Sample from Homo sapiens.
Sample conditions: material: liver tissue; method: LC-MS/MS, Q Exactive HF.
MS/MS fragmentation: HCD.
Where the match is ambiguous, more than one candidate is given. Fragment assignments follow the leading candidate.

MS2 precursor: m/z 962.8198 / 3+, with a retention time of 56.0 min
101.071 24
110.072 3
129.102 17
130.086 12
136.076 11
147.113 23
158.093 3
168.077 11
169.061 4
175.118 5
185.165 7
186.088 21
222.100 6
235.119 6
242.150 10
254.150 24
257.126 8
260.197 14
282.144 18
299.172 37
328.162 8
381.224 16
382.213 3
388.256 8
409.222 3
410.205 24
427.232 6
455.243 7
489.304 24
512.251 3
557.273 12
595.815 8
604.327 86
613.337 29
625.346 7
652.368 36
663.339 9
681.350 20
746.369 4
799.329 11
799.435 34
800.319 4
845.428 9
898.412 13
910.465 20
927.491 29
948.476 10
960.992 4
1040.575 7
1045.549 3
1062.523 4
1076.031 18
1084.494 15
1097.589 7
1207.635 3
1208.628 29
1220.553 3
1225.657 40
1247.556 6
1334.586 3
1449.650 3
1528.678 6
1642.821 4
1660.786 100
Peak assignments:
147.113  y1 +K
260.197  y2 +L
388.256  y3 +Q
489.304  y4 +T
652.368  y5 +Y
799.435  y6 +F
927.491  y7 +Q
1040.575  y8 +I
1097.589  y9 +G
1225.657  y10 +Q
613.337  y10^2
1660.786  b15
129.102  y1-H2O
130.086  y1-NH3
910.465  y7-NH3
455.243  y7-H2O^2
1207.635  y10-H2O
1208.628  y10-NH3
604.327  y10-H2O^2
186.088  b4-NH3^2
242.150  internal IQ
299.172  internal QGI
427.232  internal QGIQ
101.071  immonium Q
136.076  immonium Y
Top candidate: GSRSSFRGDTNFYGKQGIQFYTQLK as its M+1 isotope
Confidence: 0.90
Lower-ranked matches: none
Backbone bonds with an ion: 10 of 24 | Protein match: Methylmalonate-semialdehyde/malonate-semialdehyde dehydrogenase [acylating], mitochondrial (ALDH6A1, Q02252) | Protein positions: 486-510 | Species: Homo sapiens | Measured neutral mass: 2885.438 Da (M+1 peak) | Residues whose order the peaks leave open: G1-K15